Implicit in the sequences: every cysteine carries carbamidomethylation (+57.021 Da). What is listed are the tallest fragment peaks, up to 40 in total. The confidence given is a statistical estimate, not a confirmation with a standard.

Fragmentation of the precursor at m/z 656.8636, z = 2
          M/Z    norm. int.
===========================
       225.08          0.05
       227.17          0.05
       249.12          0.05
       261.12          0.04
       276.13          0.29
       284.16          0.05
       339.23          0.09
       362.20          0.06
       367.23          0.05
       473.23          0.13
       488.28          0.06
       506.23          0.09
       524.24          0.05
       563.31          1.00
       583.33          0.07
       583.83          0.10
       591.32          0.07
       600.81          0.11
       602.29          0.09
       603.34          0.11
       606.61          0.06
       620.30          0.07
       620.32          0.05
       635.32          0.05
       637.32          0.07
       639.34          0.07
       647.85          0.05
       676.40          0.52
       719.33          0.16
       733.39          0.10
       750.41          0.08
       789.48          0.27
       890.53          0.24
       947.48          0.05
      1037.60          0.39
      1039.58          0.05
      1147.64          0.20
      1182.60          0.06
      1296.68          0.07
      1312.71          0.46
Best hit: FQFTLIPYVKG (0.99)
Elemental formula: C66H97N13O15; Calculated monoisotopic mass: 1311.7227 Da; Intensity explained: 75%; Measured neutral mass: 1311.713 Da; Residues whose order the peaks leave open: P7-G11
Marked peaks: 563.31 y5, 676.40 y6, 1312.71 parent, 1037.60 y9, 276.13 b2, 789.48 y7, 890.53 y8, 1147.64 y10-18, 583.83 y10^2 M+1, 733.39 b6-17, 506.23 b4-18, 750.41 b6, 583.33 y10^2, 620.30 b5-17, 637.32 b5, 362.20 internal FTL, 249.12 internal FT, 647.85 parent-18^2, 524.24 b4, 227.17 internal LI, 261.12 internal PY

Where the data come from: Protease used: trypsin.